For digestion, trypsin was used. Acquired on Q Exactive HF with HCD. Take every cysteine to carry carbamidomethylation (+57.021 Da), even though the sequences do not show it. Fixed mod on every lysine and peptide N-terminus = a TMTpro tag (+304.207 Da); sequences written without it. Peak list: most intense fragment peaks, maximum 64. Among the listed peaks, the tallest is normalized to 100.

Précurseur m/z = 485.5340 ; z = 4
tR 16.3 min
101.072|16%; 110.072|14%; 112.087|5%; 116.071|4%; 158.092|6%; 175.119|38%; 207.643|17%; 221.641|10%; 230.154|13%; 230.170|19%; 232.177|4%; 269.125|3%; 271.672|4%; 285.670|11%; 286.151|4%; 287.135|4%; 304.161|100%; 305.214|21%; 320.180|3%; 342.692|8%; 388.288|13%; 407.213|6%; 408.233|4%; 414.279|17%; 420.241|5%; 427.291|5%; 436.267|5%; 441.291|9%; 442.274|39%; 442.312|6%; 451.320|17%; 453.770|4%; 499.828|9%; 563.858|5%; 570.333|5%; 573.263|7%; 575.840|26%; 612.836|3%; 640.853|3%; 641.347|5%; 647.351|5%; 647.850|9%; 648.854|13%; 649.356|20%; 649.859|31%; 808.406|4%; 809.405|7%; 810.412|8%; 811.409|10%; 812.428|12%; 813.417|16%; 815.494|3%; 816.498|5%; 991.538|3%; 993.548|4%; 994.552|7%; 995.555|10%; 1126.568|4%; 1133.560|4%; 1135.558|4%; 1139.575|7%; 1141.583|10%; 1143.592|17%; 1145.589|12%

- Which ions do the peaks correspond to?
  * 451.32 = y1 +K
* 442.31 = y2++ +K
* 499.83 = y3++ +D
* 563.86 = y4++ +Q
* 442.27 = b1 +H
* 221.64 = b1++
* 570.33 = b2 +Q
* 285.67 = b2++
* 342.69 = b3++ +N
* 813.42 = b4 +E
* 407.21 = b4++
* 414.28 = a1
* 101.07 = imm(Q)
* 110.07 = imm(H)
* 305.21 = cleaved tag

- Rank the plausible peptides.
  HQNEQDKK
Estimated confidence: confident, 99%
Other possibilities: none in contention

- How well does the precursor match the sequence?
  Taking 485.5349 as the calculated m/z, the error equals -1.8 ppm.